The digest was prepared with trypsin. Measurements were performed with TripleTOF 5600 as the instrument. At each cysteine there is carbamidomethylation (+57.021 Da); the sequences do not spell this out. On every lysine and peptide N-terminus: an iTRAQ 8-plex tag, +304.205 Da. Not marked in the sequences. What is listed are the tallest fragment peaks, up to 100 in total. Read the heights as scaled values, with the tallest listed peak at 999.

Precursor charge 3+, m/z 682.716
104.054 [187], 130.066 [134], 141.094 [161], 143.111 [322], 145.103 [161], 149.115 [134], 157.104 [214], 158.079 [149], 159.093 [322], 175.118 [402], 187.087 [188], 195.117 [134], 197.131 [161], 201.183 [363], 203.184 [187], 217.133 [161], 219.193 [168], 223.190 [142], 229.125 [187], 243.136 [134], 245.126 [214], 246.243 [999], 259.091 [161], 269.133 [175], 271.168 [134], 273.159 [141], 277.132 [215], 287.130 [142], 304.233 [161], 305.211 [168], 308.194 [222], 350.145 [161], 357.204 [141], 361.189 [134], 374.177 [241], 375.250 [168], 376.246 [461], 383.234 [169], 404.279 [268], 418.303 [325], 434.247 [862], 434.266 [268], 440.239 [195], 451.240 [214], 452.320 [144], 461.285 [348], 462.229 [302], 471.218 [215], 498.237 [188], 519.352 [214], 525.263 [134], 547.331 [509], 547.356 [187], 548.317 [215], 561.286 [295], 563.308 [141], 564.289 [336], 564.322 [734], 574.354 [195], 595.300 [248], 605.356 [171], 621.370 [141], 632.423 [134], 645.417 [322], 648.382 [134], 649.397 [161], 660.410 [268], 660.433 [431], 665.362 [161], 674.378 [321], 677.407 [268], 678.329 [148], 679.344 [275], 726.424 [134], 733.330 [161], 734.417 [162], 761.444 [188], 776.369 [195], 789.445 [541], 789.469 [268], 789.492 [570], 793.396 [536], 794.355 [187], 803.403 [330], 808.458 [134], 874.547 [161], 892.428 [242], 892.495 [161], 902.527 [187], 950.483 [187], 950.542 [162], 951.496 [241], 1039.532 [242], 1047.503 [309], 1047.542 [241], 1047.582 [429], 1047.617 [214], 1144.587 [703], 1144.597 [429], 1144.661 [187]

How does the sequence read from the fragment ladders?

The precursor at m/z 682.716 with charge 3+ has a neutral mass of 2045.126 Da.

The y ladder begins at 19.018 (water plus a proton) and is read from the C-terminus:
y1 175.118: +156.100 = R
y(n) 361.189: +186.071 = possibly W, or A + D, or E + G (order not shown)
y(n) 462.229: +101.040 = T
y(n) 674.378: +212.149 = possibly L/I + V (order not shown)
y(n) 950.483: +276.105 = possibly E + F (order not shown)
y(n) 1047.542: +97.059 = P
y(n) 1144.597: +97.055 = P
The gap from the last y ion to the whole peptide (MH+) is 901.54, which corresponds to an unresolved gap

Here is the b series, read from the N-terminus and starting from a proton (1.007):
b1 434.247: +433.240 = E with the terminal +304.21
b2 547.331: +113.084 = L/I
b3 660.433: +113.102 = L/I
b4 789.469: +129.036 = E

Across the two ladders, b 789.469 to the complement of y 1144.597: 113.07 = L/I

The steps fix ELLELPP[gap 276.105][gap 212.149]T[gap 186.071]R, where a mass stands for residues that they leave open. L = Leu or Ile.

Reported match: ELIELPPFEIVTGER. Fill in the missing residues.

The gap of 276.105 is FE, calculated 276.111.
The gap of 212.149 is IV, calculated 212.152.
The gap of 186.071 is GE, calculated 186.064.
Its calculated mass is 2045.135 Da, and the precursor gives 2045.126.

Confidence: 99%
Identified fragments: b1 434.247, b2 547.331, b3 660.433, y10 1144.597, y1 175.118, y10-17(2+) 564.289, y6 674.378, y4 462.229, b4 789.469, y9 1047.542, a2 519.352, y8 950.483, whole tag 305.211, y2-17 287.130, a3 632.423, y3 361.189